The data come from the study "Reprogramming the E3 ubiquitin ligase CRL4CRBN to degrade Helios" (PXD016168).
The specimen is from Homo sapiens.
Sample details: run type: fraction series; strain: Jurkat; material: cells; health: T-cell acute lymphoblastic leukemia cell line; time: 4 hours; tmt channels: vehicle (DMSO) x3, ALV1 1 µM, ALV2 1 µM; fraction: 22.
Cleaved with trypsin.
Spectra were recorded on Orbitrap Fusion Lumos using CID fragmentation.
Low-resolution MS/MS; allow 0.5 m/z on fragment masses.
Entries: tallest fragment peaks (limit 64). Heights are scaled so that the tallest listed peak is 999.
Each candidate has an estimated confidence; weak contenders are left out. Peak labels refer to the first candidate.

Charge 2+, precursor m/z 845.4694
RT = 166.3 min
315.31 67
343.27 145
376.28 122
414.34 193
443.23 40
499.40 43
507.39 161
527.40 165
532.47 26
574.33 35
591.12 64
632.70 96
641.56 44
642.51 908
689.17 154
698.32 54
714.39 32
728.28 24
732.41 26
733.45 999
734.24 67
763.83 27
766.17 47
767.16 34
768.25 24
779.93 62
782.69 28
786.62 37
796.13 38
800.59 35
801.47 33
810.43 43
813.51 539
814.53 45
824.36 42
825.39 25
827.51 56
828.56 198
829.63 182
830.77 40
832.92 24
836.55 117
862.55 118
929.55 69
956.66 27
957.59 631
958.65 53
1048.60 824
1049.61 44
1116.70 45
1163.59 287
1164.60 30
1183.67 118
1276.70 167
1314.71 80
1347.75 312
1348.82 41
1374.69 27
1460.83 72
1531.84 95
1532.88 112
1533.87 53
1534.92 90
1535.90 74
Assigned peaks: a1+ at 315.31, b1+ at 343.27, y1+ at 376.28, b2+ at 414.34, a3+ at 499.40, y2+ at 507.39, b3+ at 527.40, b4+ at 642.51, y4+ at 733.45, a5+ at 800.59, b5-H2O+ at 810.43, b5+ at 828.56, p-H2O++ at 836.55, y5+ at 862.55, a6+ at 929.55, b6+ at 957.59, b6+ iso1 at 958.65, y6+ at 1048.60, y6+ iso1 at 1049.61, y7+ at 1163.59, y7+ iso1 at 1164.60, b8+ at 1183.67, y8+ at 1276.70, b9+ at 1314.71, y9+ at 1347.75, y9+ iso1 at 1348.82
Proposed peptides: {"[TMT6plex]-IAIDWEPEMK[TMT6plex]": 0.99}
PTMs: a TMT 6/10/11-plex tag on the N-terminus and a TMT 6/10/11-plex tag on K10
Chemical formula: C72[13C]8H126N14[15N]2O21S
Error: +1.7 ppm
Explained intensity: 70%
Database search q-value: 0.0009
Organism: Homo sapiens
Observed mass: 1688.924 Da
Peptide ends: one end was not made by the enzyme